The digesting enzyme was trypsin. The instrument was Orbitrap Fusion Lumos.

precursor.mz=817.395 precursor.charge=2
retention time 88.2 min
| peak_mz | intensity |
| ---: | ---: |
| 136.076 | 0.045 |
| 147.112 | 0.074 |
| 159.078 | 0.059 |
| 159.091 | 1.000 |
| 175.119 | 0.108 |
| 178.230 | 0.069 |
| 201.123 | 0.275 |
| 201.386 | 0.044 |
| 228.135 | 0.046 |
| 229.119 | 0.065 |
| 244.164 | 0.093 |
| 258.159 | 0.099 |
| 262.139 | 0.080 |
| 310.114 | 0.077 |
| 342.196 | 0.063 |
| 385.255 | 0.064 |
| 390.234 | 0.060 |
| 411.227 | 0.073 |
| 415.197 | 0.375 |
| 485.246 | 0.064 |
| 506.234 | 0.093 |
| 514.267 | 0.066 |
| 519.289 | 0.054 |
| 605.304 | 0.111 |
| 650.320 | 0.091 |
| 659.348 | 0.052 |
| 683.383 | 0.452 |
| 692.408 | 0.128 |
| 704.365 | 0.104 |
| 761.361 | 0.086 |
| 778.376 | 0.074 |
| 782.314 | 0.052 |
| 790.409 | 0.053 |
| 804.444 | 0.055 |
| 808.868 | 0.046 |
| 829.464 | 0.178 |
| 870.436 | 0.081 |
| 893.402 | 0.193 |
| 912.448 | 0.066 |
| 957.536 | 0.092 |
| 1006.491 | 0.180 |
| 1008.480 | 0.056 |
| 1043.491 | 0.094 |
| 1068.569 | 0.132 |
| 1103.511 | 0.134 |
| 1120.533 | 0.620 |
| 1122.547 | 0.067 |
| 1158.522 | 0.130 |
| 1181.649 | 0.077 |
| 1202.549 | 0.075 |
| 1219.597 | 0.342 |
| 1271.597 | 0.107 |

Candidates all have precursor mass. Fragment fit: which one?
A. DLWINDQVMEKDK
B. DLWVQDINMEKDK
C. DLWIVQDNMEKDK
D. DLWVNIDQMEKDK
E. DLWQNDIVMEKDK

Answer: D (DLWVNIDQMEKDK). How many b and y ions match? 7 for A, 10 for B, 8 for C, 12 for D and 7 for E.

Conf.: 99%
Assigned peaks: 147.112 y1+; 159.091 Imm-W; 201.123 a2+; 228.135 NI internal; 229.119 b2+; 262.139 y2+; 390.234 y3+; 415.197 b3+; 514.267 b4+; 650.320 y5+; 761.361 y6-NH3+; 778.376 y6+; 893.402 y7+; 1006.491 y8+; 1103.511 y9-NH3+; 1120.533 y9+; 1202.549 y10-NH3+; 1219.597 y10+